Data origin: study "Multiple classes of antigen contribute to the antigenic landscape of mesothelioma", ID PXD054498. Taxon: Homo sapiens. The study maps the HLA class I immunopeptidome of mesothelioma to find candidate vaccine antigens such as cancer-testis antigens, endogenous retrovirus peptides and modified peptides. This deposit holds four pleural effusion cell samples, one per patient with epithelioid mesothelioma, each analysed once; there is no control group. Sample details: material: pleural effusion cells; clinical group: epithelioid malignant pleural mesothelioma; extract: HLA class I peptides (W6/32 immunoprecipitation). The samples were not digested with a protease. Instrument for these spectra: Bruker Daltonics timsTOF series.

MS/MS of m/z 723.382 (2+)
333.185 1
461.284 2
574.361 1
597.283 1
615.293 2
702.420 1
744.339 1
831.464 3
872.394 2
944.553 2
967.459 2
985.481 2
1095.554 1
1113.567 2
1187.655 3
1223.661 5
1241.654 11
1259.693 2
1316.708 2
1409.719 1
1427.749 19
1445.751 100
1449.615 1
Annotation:
m/z 1445.751: p
m/z 1241.654: b(10)
m/z 1223.661: b(10)-18
m/z 1187.655: y(9)
m/z 831.464: y(6)
m/z 985.481: b(8)
m/z 1113.567: b(9)
m/z 615.293: b(5)
m/z 967.459: b(8)-18
m/z 461.284: y(3)
m/z 944.553: y(7)
m/z 872.394: b(7)
m/z 1316.708: y(10)
m/z 702.420: y(5)
m/z 333.185: y(2)
m/z 597.283: b(5)-18
m/z 1095.554: b(9)-18
m/z 744.339: b(6)
m/z 574.361: y(4)
Peptide: EEDKLEQIKKW
Confidence: 0.99
Mods: none
Elemental formula: C65H104N16O21
Explained intensity: 86%
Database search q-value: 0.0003
Precursor neutral mass: 1444.749 Da
Residues whose order the peaks leave open: D3-K4